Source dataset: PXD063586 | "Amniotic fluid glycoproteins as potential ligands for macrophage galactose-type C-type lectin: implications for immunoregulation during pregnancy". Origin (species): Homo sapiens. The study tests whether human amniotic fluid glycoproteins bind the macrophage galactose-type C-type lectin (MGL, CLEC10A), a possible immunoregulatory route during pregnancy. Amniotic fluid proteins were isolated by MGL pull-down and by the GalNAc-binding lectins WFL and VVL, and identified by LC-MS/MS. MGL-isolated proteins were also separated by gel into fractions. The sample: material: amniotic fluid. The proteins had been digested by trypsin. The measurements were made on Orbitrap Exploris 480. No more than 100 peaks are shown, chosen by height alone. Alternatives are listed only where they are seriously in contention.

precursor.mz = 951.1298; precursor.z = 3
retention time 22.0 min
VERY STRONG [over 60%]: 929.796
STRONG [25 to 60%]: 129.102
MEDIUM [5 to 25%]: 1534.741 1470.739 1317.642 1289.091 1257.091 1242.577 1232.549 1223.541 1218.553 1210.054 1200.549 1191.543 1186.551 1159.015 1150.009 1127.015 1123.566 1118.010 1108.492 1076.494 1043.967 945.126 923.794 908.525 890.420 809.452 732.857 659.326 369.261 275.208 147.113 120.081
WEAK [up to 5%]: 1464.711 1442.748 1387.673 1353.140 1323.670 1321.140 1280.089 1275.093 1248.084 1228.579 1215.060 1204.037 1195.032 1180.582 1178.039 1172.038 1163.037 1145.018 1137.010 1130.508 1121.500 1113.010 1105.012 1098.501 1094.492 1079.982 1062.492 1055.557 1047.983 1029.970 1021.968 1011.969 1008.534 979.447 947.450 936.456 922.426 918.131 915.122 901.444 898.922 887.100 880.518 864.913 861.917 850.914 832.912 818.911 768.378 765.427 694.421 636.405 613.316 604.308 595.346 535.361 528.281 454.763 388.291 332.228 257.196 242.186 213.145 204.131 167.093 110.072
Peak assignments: 147.11 = y(1)+; 275.21 = y(2)+; 388.29 = y(3)+; 535.36 = y(4)+; 636.41 = y(5)+; 1008.53 = y(8)+; 1123.57 = y(9)+; 1317.64 = y(10)+; 659.33 = y(10)++; 1464.71 = y(11)+; 732.86 = y(11)++; 768.38 = y(12)++; 898.92 = y(14)++; 1021.97 = y(16)++; 369.26 = b(3)+; 694.42 = b(6)+; 809.45 = b(7)+; 908.53 = b(8)+; 454.76 = b(8)++; 1055.56 = b(9)+; 528.28 = b(9)++; 1387.67 = b(12)+; 1534.74 = b(13)+; 864.91 = b(14)++; 922.43 = b(15)++; 979.45 = b(16)++; 1043.97 = b(17)++; 1108.49 = b(18)++; 1159.02 = b(19)++; 1232.55 = b(20)++; 1289.09 = b(21)++; 1353.14 = b(22)++; 129.10 = y(1)-H2O+; 257.20 = y(2)-H2O+; 1323.67 = b(12)-CH4SO+; 1470.74 = b(13)-CH4SO+; 1150.01 = b(19)-H2O++; 1223.54 = b(20)-H2O++; 1280.09 = b(21)-H2O++; 929.80 = parent-CH4SO+++; 945.13 = parent-H2O+++; 242.19 = int. LK; 110.07 = H immonium; 120.08 = F immonium
Top candidate: LVRPEVDVM(ox)C(cam)TAFH(cam)DNEETFLKK 85%
PTMs: oxidation on M9, carbamidomethylation on C10 and carbamidomethylation on H14
Elemental formula: C124H195N33O40S2
Calculated mass: 2850.3681 Da
Precursor error: -0.2 ppm
Cleavages seen: 17 of 22
Species: Homo sapiens
Precursor neutral mass: 2850.368 Da
Residues whose order the peaks leave open: L1-R3, P4-V6, C10-T11